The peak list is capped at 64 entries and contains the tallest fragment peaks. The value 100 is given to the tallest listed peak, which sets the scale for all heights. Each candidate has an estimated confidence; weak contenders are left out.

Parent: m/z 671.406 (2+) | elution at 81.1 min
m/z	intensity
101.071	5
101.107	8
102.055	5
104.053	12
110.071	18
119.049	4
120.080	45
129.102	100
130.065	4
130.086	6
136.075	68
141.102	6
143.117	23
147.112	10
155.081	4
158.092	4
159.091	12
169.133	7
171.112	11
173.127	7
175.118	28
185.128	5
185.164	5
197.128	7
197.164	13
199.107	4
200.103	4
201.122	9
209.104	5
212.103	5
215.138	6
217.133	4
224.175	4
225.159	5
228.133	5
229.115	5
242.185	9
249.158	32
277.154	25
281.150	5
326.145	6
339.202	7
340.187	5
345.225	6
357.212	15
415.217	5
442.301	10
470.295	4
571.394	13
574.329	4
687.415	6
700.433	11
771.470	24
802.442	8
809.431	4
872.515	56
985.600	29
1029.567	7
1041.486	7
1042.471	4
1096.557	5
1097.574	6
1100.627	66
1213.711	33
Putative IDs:
- KLDITAEILAVR 0.99
Explained intensity: 39%
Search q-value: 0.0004
Order not shown by the fragments: A10-V11
Fragment annotation: y1 at 175.118; y3 at 345.225; y5 at 571.394; y6 at 700.433; y7 at 771.470; y8 at 872.515; y9 at 985.600; y10 at 1100.627; y11 at 1213.711; b2 at 242.185; b3 at 357.212; b4 at 470.295; y1-NH3 at 158.092; b2-H2O at 224.175; b2-NH3 at 225.159; b3-H2O at 339.202; b3-NH3 at 340.187; a1 at 101.107; a4 at 442.301; int. ITAE at 415.217; immonium E at 102.055

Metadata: The study's record names Mycobacterium tuberculosis and Homo sapiens. The sample: extract: FASP tryptic digest. The enzyme used for digestion was trypsin. Data were collected with HCD fragmentation on Q Exactive.